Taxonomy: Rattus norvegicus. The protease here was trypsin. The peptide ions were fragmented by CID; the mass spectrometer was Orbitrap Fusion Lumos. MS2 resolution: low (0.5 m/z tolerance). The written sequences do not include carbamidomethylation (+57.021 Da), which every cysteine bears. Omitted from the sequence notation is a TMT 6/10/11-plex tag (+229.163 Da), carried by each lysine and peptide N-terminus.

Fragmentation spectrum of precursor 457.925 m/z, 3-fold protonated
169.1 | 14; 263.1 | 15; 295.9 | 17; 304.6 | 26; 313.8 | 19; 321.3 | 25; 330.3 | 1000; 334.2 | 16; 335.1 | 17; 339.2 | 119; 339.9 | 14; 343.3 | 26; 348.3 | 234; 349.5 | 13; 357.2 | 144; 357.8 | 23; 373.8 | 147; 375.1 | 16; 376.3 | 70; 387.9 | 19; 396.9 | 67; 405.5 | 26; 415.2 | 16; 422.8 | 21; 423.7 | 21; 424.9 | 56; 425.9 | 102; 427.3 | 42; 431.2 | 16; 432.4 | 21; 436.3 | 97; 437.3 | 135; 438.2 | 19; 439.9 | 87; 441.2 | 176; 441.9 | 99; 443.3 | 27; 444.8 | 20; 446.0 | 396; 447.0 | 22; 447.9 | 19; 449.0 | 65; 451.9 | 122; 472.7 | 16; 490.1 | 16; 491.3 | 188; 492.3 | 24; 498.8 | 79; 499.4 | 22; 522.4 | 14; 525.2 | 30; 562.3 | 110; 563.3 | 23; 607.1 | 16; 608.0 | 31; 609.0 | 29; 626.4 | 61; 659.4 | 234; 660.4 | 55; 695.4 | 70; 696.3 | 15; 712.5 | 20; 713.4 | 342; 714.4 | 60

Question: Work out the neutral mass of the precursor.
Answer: 1370.753 Da [(m/z − 1.00728) × 3].

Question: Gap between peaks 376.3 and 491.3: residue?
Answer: The observed gap, 115.0, agrees with the residue mass of aspartate (D), 115.0.

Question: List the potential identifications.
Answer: HASTSPADK
Certainty: 99%

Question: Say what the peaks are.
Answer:
- 376.3: y1
- 491.3: y2
- 562.3: y3
- 659.4: y4
- 330.3: y4(2+)
- 373.8: y5(2+)
- 525.2: b3
- 626.4: b4
- 713.4: b5
- 357.2: b5(2+)
- 441.2: b7(2+)
- 498.8: b8(2+)
- 695.4: b5-18
- 348.3: b5-18(2+)
- 339.2: a1
- 451.9: parent-18(3+)
- 492.3: y2 isotope
- 563.3: y3 isotope
- 660.4: y4 isotope
- 696.3: b5-18 isotope
- 714.4: b5 isotope

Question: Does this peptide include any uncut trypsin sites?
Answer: Missed sites: 0.

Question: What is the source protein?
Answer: E3 ubiquitin-protein ligase UBR4 (Ubr4, Q2TL32), residues 1759 to 1767 (shared; other genes: 1).

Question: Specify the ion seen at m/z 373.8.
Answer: m/z 373.8: y5(2+), the last 5 residues (SPADK), charge 2+.

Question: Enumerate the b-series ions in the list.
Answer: b3, b4, b5, b7 and b8.